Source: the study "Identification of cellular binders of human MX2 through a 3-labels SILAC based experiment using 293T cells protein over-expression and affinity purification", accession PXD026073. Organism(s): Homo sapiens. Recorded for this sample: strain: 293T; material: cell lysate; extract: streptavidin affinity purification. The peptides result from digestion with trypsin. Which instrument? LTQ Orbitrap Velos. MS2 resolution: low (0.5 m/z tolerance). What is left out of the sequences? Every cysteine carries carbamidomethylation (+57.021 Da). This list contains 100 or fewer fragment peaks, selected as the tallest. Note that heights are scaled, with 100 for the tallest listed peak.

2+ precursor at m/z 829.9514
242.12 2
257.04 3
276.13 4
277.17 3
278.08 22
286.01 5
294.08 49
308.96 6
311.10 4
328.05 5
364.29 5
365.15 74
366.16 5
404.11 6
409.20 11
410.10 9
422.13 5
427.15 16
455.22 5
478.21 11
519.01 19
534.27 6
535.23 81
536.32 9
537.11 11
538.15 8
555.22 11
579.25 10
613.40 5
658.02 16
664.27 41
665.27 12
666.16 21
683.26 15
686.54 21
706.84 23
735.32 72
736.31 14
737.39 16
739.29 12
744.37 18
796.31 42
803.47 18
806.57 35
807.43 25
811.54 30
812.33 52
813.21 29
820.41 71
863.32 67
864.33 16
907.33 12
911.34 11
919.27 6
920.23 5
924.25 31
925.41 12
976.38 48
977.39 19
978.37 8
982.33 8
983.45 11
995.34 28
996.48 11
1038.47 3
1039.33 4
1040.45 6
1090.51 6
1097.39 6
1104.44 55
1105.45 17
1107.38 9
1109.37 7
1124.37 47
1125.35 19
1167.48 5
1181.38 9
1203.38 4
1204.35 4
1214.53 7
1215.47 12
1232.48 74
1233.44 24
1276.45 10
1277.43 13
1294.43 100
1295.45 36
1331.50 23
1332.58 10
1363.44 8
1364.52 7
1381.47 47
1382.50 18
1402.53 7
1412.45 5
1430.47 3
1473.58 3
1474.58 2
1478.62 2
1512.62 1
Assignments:
* 1294.43 = b13
* 535.23 = y5
* 1232.48 = y11
* 365.15 = y3
* 735.32 = y7
* 863.32 = y8
* 1104.44 = y10
* 976.38 = y9
* 1381.47 = b14
* 1124.37 = b11
* 796.31 = b8
* 664.27 = y6
* 1295.45 = b13 13C
* 924.25 = b9
* 995.34 = b10
* 1233.44 = y11 13C
* 1331.50 = y12
* 278.08 = y2
* 666.16 = b7-NH3 or y12++
* 1125.35 = b11 13C
* 1382.50 = b14 13C
* 1105.45 = y10 13C
* 427.15 = b5
* 864.33 = y8 13C
* 737.39 = y14++
* 683.26 = b7
* 736.31 = y7 13C
* 1277.43 = b13-NH3
* 907.33 = b9-NH3
* 925.41 = b9 13C
* 1215.47 = y11-NH3
* 996.48 = b10 13C
* 409.20 = b5-H2O
* 478.21 = y4
* 555.22 = b6
* 537.11 = b6-H2O
* 1276.45 = b13-H2O
* 1332.58 = y12 13C
* 1181.38 = b12
* 1107.38 = b11-NH3
* 536.32 = y5 13C
* 1363.44 = b14-H2O
* 1402.53 = y13
* 1214.53 = y11-H2O
* 366.16 = y3 13C
* 328.05 = b4
* 311.10 = b4-NH3
* 257.04 = b3
* 1473.58 = y14
* 1478.62 = b15
* 1474.58 = y14 13C
ID: GQAAVQQLQAEGLSPR(+6) (99%)
Modifications: a heavy SILAC label on R16 | Formula: C63[13C]6H117N23O24 | Error: +2.4 ppm | Matched intensity: 66% | Cleavages seen: 14 of 15 | Order not fixed by the main ion series: G1-Q2